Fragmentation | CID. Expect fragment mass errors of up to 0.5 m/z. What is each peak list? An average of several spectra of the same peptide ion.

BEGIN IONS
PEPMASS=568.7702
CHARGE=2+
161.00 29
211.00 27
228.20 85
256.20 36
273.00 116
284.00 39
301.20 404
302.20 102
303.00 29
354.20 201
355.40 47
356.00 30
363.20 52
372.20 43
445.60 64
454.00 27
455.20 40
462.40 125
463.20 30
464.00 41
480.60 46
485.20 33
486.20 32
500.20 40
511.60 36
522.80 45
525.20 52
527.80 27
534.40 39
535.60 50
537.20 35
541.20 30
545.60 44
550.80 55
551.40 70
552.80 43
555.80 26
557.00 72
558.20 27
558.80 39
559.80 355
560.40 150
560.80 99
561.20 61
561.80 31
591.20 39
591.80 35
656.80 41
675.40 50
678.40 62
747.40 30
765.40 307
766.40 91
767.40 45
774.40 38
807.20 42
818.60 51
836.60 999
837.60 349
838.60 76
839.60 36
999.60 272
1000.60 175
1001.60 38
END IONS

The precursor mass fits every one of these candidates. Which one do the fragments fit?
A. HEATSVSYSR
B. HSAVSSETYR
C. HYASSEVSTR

Best fit: C
Match counts for b and y ions: 2 for A, 2 for B and 12 for C.

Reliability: 99%
Peaks accounted for: a2 at 273.00 | b2 at 301.20 | b3-18 at 354.20 | b3-18 iso1 at 355.40 | y3 at 363.20 | b3 at 372.20 | y4 at 462.40 | y4 iso1 at 463.20 | p-18^2 at 559.80 | b6 at 675.40 | y6 at 678.40 | y7-18 at 747.40 | y7 at 765.40 | y7 iso1 at 766.40 | b7 at 774.40 | y8 at 836.60 | y8 iso1 at 837.60 | y9 at 999.60 | y9 iso1 at 1000.60